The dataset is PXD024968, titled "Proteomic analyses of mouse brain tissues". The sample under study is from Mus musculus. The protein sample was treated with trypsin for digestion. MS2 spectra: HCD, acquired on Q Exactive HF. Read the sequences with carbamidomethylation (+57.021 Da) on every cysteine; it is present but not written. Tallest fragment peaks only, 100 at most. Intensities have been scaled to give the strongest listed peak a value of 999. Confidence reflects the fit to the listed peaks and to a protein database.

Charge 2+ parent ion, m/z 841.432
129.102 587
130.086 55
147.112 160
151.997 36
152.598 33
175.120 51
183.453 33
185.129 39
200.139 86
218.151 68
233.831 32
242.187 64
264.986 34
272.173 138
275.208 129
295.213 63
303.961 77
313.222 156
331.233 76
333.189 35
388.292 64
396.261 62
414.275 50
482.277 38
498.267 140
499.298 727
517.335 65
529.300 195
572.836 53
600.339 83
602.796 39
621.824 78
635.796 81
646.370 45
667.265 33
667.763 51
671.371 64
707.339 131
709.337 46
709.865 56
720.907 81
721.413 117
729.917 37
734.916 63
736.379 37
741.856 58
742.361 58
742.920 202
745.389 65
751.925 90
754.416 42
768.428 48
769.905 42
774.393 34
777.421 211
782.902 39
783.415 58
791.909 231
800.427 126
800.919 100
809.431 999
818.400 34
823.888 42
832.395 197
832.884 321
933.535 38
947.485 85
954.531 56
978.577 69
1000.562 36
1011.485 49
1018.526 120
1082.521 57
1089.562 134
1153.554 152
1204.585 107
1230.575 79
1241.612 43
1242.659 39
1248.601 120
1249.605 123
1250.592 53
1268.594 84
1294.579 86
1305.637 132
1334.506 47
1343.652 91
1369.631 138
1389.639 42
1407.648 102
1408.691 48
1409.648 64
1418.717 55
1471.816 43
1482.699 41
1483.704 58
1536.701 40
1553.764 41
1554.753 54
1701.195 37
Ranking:
#1 KAITDAAM(+15.99)M(+15.99)AEELKK - 0.99
PTMs: oxidation on M8 and oxidation on M9; Theoretical neutral mass: 1680.8426 Da; Intensity explained: 48%; Cleavages seen: 13 of 14; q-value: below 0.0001; Observed mass: 1680.849 Da
Peaks accounted for: 129.102: y_1-H2O | 130.086: y_1-NH3 | 147.112: y_1 | 200.139: b_2 | 275.208: y_2 | 295.213: b_3-H2O | 313.222: b_3 | 388.292: y_3 | 396.261: b_4-H2O | 414.275: b_4 | 517.335: y_4 | 529.300: b_5 | 600.339: b_6 | 646.370: y_5 | 671.371: b_7 | 709.865: y_13-CH4SO^2+ | 741.856: y_13^2+ | 742.361: y_13^2+ 13C | 809.431: precursor-CH4SO^2+ | 818.400: b_8 | 947.485: y_8-CH4SO | 1011.485: y_8 | 1018.526: y_9-CH4SO | 1082.521: y_9 | 1089.562: y_10-CH4SO | 1153.554: y_10 | 1204.585: y_11-CH4SO | 1250.592: y_11-H2O | 1268.594: y_11 | 1294.579: b_12 | 1305.637: y_12-CH4SO | 1343.652: b_13-CH4SO | 1369.631: y_12 | 1389.639: b_13-H2O | 1407.648: b_13 | 1418.717: y_13-CH4SO | 1482.699: y_13 | 1483.704: y_13 13C | 1536.701: y_14-NH3 | 1553.764: y_14